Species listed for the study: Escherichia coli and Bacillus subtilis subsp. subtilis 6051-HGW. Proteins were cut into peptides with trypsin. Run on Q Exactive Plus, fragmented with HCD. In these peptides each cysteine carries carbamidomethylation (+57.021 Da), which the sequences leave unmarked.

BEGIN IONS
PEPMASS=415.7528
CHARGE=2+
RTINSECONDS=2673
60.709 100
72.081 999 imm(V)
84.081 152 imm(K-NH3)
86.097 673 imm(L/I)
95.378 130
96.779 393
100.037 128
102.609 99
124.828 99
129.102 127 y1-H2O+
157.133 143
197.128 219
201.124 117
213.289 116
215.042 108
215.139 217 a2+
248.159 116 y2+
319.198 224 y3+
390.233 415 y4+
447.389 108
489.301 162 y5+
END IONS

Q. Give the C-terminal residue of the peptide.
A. K = lysine.

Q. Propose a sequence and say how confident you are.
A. EIVVAATK
Est. probability: 99%

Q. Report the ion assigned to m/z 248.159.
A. For m/z 248.159, the assignment is y2+: the last 2 residues (TK), charge 1+.

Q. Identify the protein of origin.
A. Methionine-binding lipoprotein MetQ (metQ, O32167, Bacillus subtilis), residues 32 to 39.

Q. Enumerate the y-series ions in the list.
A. y2, y3, y4 and y5.